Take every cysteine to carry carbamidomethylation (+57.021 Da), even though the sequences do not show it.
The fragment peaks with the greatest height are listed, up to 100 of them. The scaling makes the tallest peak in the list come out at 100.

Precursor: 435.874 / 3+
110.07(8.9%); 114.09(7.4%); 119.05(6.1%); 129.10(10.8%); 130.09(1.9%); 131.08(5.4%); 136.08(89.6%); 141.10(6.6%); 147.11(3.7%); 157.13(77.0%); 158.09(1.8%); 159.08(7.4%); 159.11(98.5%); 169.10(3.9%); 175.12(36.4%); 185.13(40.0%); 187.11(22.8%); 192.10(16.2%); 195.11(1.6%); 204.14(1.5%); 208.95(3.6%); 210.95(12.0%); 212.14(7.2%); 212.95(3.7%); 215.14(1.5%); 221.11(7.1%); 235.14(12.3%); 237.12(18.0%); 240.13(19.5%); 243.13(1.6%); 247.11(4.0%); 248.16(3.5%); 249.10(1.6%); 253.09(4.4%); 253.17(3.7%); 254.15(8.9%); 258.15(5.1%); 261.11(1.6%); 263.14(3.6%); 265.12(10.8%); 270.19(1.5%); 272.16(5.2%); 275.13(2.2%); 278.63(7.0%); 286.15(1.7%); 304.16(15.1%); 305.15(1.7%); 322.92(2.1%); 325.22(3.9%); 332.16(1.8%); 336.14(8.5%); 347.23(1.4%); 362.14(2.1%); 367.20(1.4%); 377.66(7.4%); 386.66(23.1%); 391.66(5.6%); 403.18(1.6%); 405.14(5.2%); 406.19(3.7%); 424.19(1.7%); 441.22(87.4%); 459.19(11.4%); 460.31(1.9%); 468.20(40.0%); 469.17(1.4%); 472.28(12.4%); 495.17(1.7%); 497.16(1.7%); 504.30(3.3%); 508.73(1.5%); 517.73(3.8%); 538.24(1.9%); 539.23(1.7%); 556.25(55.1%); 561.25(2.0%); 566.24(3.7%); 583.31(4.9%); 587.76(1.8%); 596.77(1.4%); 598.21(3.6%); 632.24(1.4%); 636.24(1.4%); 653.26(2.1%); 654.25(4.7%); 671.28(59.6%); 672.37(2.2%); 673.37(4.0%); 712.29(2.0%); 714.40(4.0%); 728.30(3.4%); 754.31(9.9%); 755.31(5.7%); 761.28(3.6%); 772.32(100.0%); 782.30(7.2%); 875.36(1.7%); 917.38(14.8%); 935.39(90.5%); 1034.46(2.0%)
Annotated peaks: 175.12: y1+, 304.16: y2+, 441.22: y3+, 221.11: y3++, 556.25: y4+, 278.63: y4++, 671.28: y5+, 336.14: y5++, 772.32: y6+, 386.66: y6++, 935.39: y7+, 468.20: y7++, 1034.46: y8+, 517.73: y8++, 561.25: y9++, 596.77: y10++, 185.13: b2+, 272.16: b3+, 158.09: y1-NH3+, 286.15: y2-H2O+, 424.19: y3-NH3+, 538.24: y4-H2O+, 539.23: y4-NH3+, 653.26: y5-H2O+, 654.25: y5-NH3+, 754.31: y6-H2O+, 377.66: y6-H2O++, 917.38: y7-H2O+, 459.19: y7-H2O++, 508.73: y8-H2O++, 587.76: y10-H2O++, 254.15: b3-H2O+, 157.13: a2+, 131.08: internal AS-CO, 159.08: internal AS, 159.11: internal SV-CO, 169.10: internal SV-H2O, 187.11: internal SV, 235.14: internal VY-CO, 237.12: internal YT-CO, 240.13: internal ASV-H2O, 247.11: internal YT-H2O, 253.09: internal DH, 258.15: internal ASV, 263.14: internal VY, 265.12: internal YT, 469.17: internal TDDH, 110.07: H immonium, 136.08: Y immonium
Proposed peptides:
1. LASVYTDDHER (secure, 99%)
Precursor neutral mass: 1304.600 Da
Order not fixed by the main ion series: none

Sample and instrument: The origin of the sample is Homo sapiens. Fragmentation mode: HCD.